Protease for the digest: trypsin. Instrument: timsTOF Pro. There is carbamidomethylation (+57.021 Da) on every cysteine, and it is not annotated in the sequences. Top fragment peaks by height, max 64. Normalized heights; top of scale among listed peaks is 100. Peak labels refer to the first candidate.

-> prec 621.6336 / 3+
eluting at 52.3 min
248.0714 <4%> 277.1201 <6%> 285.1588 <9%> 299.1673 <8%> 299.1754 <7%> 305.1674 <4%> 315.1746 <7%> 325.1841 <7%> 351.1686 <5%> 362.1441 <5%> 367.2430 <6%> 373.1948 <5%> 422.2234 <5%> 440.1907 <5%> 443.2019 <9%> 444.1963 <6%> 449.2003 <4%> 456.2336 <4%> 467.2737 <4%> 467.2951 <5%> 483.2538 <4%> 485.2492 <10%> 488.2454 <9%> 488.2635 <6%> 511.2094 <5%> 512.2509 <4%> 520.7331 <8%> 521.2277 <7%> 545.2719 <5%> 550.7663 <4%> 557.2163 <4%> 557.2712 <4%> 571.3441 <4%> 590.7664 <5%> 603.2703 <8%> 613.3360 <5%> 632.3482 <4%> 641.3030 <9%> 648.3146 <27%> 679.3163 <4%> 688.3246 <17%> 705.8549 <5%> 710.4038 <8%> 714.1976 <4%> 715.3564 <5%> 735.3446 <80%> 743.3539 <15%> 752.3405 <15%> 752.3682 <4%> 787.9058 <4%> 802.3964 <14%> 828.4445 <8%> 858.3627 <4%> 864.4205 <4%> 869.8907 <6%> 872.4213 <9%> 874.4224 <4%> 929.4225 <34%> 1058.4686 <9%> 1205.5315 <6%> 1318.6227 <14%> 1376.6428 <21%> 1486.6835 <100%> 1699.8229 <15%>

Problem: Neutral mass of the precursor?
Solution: 1861.879 Da; that is (m/z − 1.00728) times 3.

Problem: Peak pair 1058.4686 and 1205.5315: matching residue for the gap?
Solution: A gap of 147.0629 fits phenylalanine (F), residue mass 147.0684.

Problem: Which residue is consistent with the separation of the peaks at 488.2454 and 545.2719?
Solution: Between the peaks lies a gap of 57.0265, matching glycine (G), for which the residue mass is 57.0215.

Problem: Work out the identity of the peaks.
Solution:
277.12 → FE internal
325.18 → PVQ internal
485.25 → y3
488.25 → b4
520.73 → y8-H2O++
521.23 → y8-NH3++
545.27 → b5
603.27 → y9++
648.31 → y4
679.32 → y11-H2O++
688.32 → y11++
735.34 → y5
743.35 → y12-H2O++
929.42 → y7
1058.47 → y8
1205.53 → y9
1318.62 → y10
1486.68 → y12-NH3
1699.82 → y14

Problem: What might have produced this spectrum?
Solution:
1) YPVQGLFEGHSYYFR - 99%

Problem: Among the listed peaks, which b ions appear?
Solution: b4 and b5.

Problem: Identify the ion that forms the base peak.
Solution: The peak at m/z 1486.6835 comes from y12-NH3, that is, the last 12 residues (QGLFEGHSYYFR), charge 1+ after loss of ammonia.

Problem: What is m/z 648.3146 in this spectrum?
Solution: m/z 648.3146 is labelled y4, which refers to the last 4 residues (YYFR), charge 1+.